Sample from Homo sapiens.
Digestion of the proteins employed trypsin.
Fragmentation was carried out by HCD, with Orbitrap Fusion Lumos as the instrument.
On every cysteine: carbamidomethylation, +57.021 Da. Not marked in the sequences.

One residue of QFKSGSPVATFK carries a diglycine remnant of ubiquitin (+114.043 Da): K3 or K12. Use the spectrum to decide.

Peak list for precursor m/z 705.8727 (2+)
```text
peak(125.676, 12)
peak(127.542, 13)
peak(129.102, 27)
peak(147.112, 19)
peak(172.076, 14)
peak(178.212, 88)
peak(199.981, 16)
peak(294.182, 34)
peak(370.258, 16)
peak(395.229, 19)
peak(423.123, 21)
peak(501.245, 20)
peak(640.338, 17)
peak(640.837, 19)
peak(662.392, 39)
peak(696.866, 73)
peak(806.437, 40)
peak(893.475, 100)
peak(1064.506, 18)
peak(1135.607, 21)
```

When tested against y6 at 662.392, y8 at 806.437 and y9 at 893.475, the placement at K3 holds and the placement at K12 does not. The location is K3: QFK[GG]SGSPVATFK.

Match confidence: near certain, 99%
Peak identities: y9 = 893.475; parent-H2O++ = 696.866; y8 = 806.437; y6 = 662.392; y2 = 294.182; y1-H2O = 129.102; y10 = 1135.607; b3-NH3 = 501.245; y3 = 395.229; y1 = 147.112